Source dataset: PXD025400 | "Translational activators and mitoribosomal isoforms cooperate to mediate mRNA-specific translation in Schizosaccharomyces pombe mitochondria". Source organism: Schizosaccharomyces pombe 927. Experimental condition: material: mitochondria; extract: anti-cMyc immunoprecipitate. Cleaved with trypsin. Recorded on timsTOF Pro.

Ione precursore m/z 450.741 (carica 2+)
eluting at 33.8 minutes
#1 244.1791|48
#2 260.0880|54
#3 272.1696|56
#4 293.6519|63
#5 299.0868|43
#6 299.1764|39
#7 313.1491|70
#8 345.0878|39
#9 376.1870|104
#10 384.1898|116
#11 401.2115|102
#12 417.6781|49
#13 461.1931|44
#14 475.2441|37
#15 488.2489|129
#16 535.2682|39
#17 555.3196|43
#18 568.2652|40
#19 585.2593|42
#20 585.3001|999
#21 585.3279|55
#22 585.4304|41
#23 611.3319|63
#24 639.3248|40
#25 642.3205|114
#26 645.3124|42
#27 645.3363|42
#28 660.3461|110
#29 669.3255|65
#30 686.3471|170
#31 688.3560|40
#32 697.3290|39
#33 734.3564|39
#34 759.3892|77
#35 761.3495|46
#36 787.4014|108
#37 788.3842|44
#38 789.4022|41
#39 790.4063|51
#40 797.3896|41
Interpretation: LTTPSPER
How sure: 0.99
Next best: nothing close
Calculated monoisotopic mass: 899.4712 Da
Backbone bonds with an ion: 5 of 7
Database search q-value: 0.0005
Source protein: Assembly factor cbp4 (cbp4, Q9USV6)
Protein positions: 24-31
Protein's organism: Schizosaccharomyces pombe
Measured neutral mass: 899.467 Da
Order not shown by the fragments: P6-R8
Ions assigned:
| m/z | ion |
|---|---|
| 401.2115 | y3 |
| 488.2489 | y4 |
| 585.3001 | y5 |
| 686.3471 | y6 |
| 787.4014 | y7 |
| 384.1898 | y3-NH3 |
| 568.2652 | y5-NH3 |
| 669.3255 | y6-NH3 |